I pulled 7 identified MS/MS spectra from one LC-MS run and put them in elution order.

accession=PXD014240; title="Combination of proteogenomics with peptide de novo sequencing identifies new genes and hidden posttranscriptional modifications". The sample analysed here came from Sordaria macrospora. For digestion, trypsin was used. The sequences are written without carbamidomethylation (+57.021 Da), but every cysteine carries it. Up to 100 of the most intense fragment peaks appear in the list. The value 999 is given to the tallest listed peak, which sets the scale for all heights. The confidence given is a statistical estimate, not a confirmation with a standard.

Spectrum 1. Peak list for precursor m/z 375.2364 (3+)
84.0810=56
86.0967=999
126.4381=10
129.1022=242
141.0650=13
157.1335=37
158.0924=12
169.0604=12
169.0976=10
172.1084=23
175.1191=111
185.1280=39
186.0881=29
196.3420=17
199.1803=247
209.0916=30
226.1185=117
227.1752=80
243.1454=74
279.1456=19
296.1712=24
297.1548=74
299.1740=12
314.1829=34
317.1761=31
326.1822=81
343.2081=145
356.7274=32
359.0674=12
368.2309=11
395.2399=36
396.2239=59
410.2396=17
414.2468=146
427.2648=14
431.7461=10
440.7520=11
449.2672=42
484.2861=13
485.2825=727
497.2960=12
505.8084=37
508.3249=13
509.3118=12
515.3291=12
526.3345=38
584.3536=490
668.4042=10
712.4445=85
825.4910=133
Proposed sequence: ILANKVAAPAR [almost certain, 99%]
Marked peaks:
m/z 86.0967: imm. L/I
m/z 485.2825: y_5
m/z 584.3536: y_6
m/z 199.1803: a_2
m/z 414.2468: y_4
m/z 343.2081: y_3
m/z 175.1191: y_1
m/z 712.4445: y_7
m/z 326.1822: y_3-NH3
m/z 227.1752: b_2
m/z 243.1454: y_5++
m/z 84.0810: imm. K-NH3
m/z 449.2672: y_9++
m/z 185.1280: int. LA
m/z 505.8084: y_10++
m/z 157.1335: int. LA-CO
m/z 314.1829: int. ANK
m/z 356.7274: y_7++
m/z 186.0881: int. AN
m/z 172.1084: y_3++
m/z 427.2648: int. LANK
m/z 497.2960: y_10-NH3++
m/z 299.1740: int. LAN
m/z 158.0924: y_1-NH3
m/z 440.7520: y_9-NH3++
m/z 169.0976: int. AP

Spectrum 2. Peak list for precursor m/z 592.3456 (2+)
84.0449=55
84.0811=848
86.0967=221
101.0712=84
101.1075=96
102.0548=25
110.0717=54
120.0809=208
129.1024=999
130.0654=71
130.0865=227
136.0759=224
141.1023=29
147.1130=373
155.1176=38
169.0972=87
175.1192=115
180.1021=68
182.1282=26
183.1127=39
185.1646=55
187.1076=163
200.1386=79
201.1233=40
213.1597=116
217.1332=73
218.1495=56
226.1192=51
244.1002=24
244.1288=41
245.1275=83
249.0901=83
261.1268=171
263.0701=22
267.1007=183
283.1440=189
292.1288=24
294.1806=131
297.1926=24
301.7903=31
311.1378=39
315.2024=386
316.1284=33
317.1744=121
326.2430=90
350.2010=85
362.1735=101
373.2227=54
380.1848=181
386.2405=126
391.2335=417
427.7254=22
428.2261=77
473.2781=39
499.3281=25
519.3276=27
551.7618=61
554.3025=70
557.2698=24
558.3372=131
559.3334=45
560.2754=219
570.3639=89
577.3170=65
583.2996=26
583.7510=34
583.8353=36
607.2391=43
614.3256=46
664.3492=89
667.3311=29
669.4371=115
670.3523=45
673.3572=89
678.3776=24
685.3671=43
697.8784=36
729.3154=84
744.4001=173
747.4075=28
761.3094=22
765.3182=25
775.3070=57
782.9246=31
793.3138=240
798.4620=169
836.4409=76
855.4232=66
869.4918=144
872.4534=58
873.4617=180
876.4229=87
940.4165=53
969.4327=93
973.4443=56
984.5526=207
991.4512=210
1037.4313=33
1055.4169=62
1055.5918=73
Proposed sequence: KAWEVALAPAK [almost certain, 99%]
Marked peaks:
m/z 129.1024: y_1-H2O
m/z 84.0811: imm. K-NH3
m/z 391.2335: y_8-NH3++
m/z 315.2024: y_3
m/z 147.1130: y_1
m/z 130.0865: y_1-NH3
m/z 86.0967: imm. L/I
m/z 984.5526: y_9
m/z 798.4620: b_7
m/z 869.4918: b_8
m/z 386.2405: y_4
m/z 669.4371: y_7
m/z 101.1075: a_1
m/z 570.3639: y_6
m/z 200.1386: b_2
m/z 1055.5918: y_10
m/z 218.1495: y_2
m/z 84.0449: imm. E-H2O
m/z 614.3256: b_5
m/z 685.3671: b_6
m/z 201.1233: y_2-NH3
m/z 183.1127: b_2-NH3
m/z 583.8353: p-NH3++
m/z 182.1282: b_2-H2O
m/z 102.0548: imm. E
m/z 499.3281: y_5
m/z 297.1926: y_3-H2O

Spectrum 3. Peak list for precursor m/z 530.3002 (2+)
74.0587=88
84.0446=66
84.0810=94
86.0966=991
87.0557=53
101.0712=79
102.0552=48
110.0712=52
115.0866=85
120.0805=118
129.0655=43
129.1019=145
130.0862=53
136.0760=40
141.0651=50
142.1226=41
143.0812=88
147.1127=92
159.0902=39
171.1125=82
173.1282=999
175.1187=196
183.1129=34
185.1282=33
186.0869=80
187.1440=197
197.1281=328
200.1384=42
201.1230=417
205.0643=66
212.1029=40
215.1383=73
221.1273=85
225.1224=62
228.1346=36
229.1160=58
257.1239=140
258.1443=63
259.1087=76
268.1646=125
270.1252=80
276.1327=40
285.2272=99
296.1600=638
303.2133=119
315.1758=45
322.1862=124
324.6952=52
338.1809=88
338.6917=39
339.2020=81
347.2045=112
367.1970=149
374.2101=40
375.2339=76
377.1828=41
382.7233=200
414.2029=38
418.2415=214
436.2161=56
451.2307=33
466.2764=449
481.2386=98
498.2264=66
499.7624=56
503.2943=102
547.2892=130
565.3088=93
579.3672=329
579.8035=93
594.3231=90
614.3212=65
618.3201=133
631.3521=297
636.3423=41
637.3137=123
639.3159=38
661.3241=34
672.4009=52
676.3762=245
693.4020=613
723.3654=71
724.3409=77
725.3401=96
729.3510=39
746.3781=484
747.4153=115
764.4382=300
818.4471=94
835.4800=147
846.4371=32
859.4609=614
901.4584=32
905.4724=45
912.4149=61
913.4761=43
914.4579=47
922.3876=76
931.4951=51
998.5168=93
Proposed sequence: [Gln->pyro-Glu]-QIAANIYRK [almost certain, 99%]
Marked peaks:
m/z 86.0966: imm. L/I
m/z 296.1600: b_3
m/z 693.4020: y_5
m/z 466.2764: y_3
m/z 197.1281: a_2
m/z 764.4382: y_6
m/z 676.3762: y_5-NH3
m/z 418.2415: y_7++
m/z 382.7233: y_6++
m/z 367.1970: b_4
m/z 835.4800: y_7
m/z 129.1019: y_1-H2O
m/z 257.1239: int. AAN
m/z 268.1646: a_3
m/z 303.2133: y_2
m/z 747.4153: y_6-NH3
m/z 347.2045: y_5++
m/z 481.2386: b_5
m/z 84.0810: imm. K-NH3
m/z 818.4471: y_7-NH3
m/z 147.1127: y_1
m/z 594.3231: b_6
m/z 143.0812: int. AA
m/z 115.0866: int. AA-CO
m/z 339.2020: a_4
m/z 186.0869: int. AN
m/z 101.0712: imm. Q
m/z 84.0446: a_1
m/z 225.1224: b_2
m/z 87.0557: imm. N
m/z 130.0862: y_1-NH3
m/z 200.1384: int. NI-CO
m/z 136.0760: imm. Y
m/z 374.2101: y_6-NH3++
m/z 338.6917: y_5-NH3++
m/z 228.1346: int. NI
m/z 185.1282: int. IA

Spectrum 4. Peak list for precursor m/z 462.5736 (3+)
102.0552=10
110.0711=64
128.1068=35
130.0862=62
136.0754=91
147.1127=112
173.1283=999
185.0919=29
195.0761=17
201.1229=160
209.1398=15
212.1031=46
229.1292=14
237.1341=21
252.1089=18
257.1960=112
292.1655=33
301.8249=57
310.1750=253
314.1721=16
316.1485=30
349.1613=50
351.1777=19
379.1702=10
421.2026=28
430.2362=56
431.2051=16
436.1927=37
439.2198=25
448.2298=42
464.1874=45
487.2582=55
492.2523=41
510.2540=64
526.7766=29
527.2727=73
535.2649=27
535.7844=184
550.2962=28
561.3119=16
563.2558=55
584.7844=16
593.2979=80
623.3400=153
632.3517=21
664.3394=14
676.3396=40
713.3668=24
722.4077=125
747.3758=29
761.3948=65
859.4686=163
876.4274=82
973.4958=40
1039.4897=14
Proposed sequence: SLDPNHVLAEYK [almost certain, 99%]
Marked peaks:
m/z 173.1283: a_2
m/z 310.1750: y_2
m/z 535.7844: y_9++
m/z 859.4686: y_7
m/z 201.1229: b_2
m/z 623.3400: y_5
m/z 722.4077: y_6
m/z 147.1127: y_1
m/z 136.0754: imm. Y
m/z 593.2979: y_10++
m/z 527.2727: y_9-NH3++
m/z 510.2540: y_4
m/z 110.0711: imm. H
m/z 130.0862: y_1-NH3
m/z 430.2362: y_7++
m/z 487.2582: y_8++
m/z 349.1613: int. PNH
m/z 212.1031: int. PN
m/z 464.1874: int. DPNH
m/z 448.2298: int. PNHV
m/z 292.1655: y_2-H2O
m/z 316.1485: b_3
m/z 526.7766: y_9-H2O++
m/z 439.2198: y_3
m/z 632.3517: int. PNHVLA
m/z 237.1341: int. HV
m/z 351.1777: int. NHV
m/z 252.1089: int. NH
m/z 314.1721: int. LAE
m/z 584.7844: y_10-NH3++
m/z 561.3119: int. PNHVL
m/z 209.1398: int. HV-CO
m/z 102.0552: imm. E

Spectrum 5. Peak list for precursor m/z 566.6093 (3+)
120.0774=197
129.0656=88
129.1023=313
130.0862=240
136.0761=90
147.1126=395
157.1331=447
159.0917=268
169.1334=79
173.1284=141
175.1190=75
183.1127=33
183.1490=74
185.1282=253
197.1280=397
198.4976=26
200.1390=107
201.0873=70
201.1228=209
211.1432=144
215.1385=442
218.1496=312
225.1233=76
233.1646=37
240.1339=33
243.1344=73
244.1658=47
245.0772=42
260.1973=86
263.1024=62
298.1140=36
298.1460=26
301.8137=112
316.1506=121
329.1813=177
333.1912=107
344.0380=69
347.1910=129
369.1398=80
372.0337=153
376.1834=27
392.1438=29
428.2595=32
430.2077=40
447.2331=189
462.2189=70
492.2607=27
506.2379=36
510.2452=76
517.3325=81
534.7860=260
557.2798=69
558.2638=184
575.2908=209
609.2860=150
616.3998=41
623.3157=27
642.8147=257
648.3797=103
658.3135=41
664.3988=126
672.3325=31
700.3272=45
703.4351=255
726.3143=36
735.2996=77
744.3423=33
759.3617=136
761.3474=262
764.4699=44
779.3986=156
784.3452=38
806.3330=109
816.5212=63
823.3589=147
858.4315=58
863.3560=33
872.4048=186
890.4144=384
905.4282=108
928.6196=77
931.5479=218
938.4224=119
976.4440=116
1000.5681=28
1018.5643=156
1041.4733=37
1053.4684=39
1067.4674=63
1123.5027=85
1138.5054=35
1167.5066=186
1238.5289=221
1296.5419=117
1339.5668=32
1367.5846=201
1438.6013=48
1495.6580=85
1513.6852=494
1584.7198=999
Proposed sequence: IANDSRFDGLFDEAK [almost certain, 99%]
Marked peaks:
m/z 1584.7198: y_14
m/z 1513.6852: y_13
m/z 157.1331: a_2
m/z 147.1126: y_1
m/z 129.1023: y_1-H2O
m/z 218.1496: y_2
m/z 642.8147: y_11++
m/z 185.1282: b_2
m/z 130.0862: y_1-NH3
m/z 201.1228: y_2-NH3
m/z 329.1813: y_3-H2O
m/z 779.3986: y_7
m/z 609.2860: y_5
m/z 347.1910: y_3
m/z 976.4440: b_9
m/z 200.1390: y_2-H2O
m/z 462.2189: y_4
m/z 700.3272: y_12++
m/z 784.3452: y_14-NH3++
m/z 506.2379: int. DSRF
m/z 392.1438: int. FDE
m/z 376.1834: int. LFD
Likely co-fragmented peptide: LSDLSVGTVIK (2+), giving y_2 260.1973, b_3 316.1506, y_5 517.3325, y_6 616.3998, y_7 703.4351, y_8 816.5212, y_9 931.5479

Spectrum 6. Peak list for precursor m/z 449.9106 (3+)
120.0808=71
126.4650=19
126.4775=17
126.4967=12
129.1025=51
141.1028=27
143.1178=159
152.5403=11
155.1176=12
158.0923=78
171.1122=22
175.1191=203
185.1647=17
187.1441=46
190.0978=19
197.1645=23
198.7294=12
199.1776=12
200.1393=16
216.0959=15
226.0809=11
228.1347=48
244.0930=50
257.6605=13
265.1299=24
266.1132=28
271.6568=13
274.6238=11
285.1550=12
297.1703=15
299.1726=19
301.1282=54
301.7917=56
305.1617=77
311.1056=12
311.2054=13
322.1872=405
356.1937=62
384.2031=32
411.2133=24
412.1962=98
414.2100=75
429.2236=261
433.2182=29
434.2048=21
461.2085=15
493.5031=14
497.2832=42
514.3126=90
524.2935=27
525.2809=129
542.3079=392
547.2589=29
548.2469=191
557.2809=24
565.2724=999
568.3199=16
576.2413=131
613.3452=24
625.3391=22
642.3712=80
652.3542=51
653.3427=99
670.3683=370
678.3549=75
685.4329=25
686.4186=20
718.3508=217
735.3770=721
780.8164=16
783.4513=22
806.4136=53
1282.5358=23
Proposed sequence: KWNLAGLNEFR [almost certain, 99%]
Marked peaks:
m/z 565.2724: y_4
m/z 735.3770: y_6
m/z 322.1872: y_2
m/z 542.3079: b_4
m/z 670.3683: b_6
m/z 429.2236: b_3
m/z 718.3508: y_6-NH3
m/z 175.1191: y_1
m/z 548.2469: y_4-NH3
m/z 143.1178: int. GL-CO
m/z 525.2809: b_4-NH3
m/z 653.3427: b_6-NH3
m/z 412.1962: b_3-NH3
m/z 514.3126: a_4
m/z 642.3712: a_6
m/z 158.0923: b_2++
m/z 305.1617: y_2-NH3
m/z 414.2100: int. WNL
m/z 678.3549: y_5
m/z 120.0808: imm. F
m/z 356.1937: int. NLAG
m/z 301.1282: int. WN
m/z 806.4136: y_7
m/z 652.3542: b_6-H2O
m/z 244.0930: int. NE
m/z 228.1347: int. NL
m/z 433.2182: y_3-H2O
m/z 547.2589: y_4-H2O
m/z 524.2935: b_4-H2O
m/z 613.3452: b_5
m/z 411.2133: b_3-H2O
m/z 783.4513: b_7
m/z 171.1122: int. GL
m/z 434.2048: y_3-NH3
m/z 299.1726: int. NLA
m/z 200.1393: int. NL-CO
m/z 216.0959: int. NE-CO
m/z 297.1703: b_2-H2O
m/z 271.6568: b_4++
m/z 285.1550: int. GLN
m/z 226.0809: int. NE-H2O
m/z 274.6238: y_4-NH3++

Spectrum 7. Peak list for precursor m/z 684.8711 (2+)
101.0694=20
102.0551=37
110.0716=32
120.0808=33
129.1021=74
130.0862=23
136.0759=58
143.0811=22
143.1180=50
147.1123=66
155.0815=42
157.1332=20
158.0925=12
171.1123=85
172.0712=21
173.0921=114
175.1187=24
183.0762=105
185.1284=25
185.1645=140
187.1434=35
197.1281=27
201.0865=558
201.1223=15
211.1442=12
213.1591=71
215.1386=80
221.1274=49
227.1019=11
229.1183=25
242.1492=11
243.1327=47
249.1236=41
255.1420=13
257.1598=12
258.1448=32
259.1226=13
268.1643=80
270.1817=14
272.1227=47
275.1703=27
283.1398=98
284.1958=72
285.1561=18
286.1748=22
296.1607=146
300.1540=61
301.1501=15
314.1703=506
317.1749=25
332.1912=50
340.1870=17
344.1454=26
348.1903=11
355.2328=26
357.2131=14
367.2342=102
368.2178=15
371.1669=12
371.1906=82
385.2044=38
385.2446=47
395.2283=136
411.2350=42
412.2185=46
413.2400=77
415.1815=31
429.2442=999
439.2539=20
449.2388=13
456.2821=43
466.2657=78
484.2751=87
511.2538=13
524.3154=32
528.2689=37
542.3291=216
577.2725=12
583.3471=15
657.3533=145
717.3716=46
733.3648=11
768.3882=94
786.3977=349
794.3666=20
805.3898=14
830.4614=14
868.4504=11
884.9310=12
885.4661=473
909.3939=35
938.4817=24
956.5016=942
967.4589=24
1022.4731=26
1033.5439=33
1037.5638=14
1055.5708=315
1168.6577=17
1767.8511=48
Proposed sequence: EALVAVEDLPGQK [almost certain, 99%]
Marked peaks:
m/z 429.2442: y_4
m/z 956.5016: y_9
m/z 201.0865: b_2
m/z 314.1703: b_3
m/z 885.4661: y_8
m/z 786.3977: y_7
m/z 1055.5708: y_10
m/z 542.3291: y_5
m/z 296.1607: b_3-H2O
m/z 657.3533: y_6
m/z 185.1645: int. LV-CO
m/z 395.2283: b_4-H2O
m/z 173.0921: a_2
m/z 183.0762: b_2-H2O
m/z 283.1398: int. PGQ
m/z 768.3882: y_7-H2O
m/z 484.2751: b_5
m/z 171.1123: int. VA
m/z 268.1643: int. LPG
m/z 466.2657: b_5-H2O
m/z 413.2400: b_4
m/z 129.1021: y_1-H2O
m/z 284.1958: int. ALV
m/z 213.1591: int. LV
m/z 147.1123: y_1
m/z 300.1540: int. AVE
m/z 332.1912: y_3
m/z 143.1180: int. VA-CO
m/z 385.2446: a_4
m/z 412.2185: y_4-NH3
m/z 456.2821: a_5
m/z 155.0815: int. PG
m/z 411.2350: y_4-H2O
m/z 102.0551: a_1
m/z 258.1448: y_2-NH3
m/z 415.1815: int. AVED
m/z 275.1703: y_2
m/z 344.1454: int. VED
m/z 355.2328: int. ALVA
m/z 229.1183: int. VE
m/z 185.1284: int. AL
m/z 130.0862: y_1-NH3
m/z 286.1748: a_3
m/z 157.1332: int. AL-CO
m/z 101.0694: imm. Q
m/z 1168.6577: y_11
m/z 583.3471: b_6
m/z 201.1223: int. VE-CO
m/z 270.1817: int. VAV
m/z 257.1598: y_2-H2O
m/z 211.1442: int. LP
Likely co-fragmented peptide: TFVIDTPEYER (2+), giving y_1 175.1187, b_2 249.1236, b_3 348.1903, y_6 794.3666, y_7 909.3939, y_8 1022.4731